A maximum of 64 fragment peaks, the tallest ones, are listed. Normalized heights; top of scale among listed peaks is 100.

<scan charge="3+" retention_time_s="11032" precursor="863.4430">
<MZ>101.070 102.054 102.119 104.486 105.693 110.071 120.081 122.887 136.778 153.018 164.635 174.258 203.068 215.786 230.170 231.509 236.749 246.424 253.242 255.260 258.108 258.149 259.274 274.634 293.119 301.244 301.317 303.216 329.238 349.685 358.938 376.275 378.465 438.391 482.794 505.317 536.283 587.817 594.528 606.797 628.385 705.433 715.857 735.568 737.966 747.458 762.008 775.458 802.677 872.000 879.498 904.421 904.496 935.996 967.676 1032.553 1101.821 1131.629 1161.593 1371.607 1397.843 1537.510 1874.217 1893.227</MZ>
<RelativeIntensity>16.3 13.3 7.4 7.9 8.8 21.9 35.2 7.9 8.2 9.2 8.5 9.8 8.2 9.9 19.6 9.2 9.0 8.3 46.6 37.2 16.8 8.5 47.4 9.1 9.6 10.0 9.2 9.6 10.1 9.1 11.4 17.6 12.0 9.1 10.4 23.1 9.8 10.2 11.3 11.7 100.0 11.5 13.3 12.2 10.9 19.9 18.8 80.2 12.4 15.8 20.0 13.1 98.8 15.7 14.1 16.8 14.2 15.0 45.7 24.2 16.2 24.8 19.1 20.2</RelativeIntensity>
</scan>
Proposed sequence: (+229.16)-VALDFEQEMSTAASSSSLEK(+229.16) (confidence 99%)
Mods: a TMT 6/10/11-plex tag on the N-terminus and a TMT 6/10/11-plex tag on K20; Elemental formula: C105[13C]8H184N24[15N]2O40S; Matched intensity: 44%; Cleavages seen: 10 of 19; Order taken from the database: A2-D4, M9-S14, S17-L18
Fragment assignments: 101.070 = immonium Q, 102.054 = immonium E, 120.081 = immonium F, 230.170 = whole tag, 301.244 = a(1)+, 329.238 = b(1)+, 376.275 = y(1)+, 505.317 = y(2)+, 628.385 = b(4)+, 705.433 = y(4)+, 747.458 = a(5)+, 775.458 = b(5)+, 879.498 = y(6)+, 904.496 = b(6)+, 1032.553 = b(7)+, 1161.593 = b(8)+

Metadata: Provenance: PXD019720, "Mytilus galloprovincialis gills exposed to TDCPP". This one is from Mytilus galloprovincialis. Enzyme: trypsin. MS instrument: LTQ Orbitrap Elite.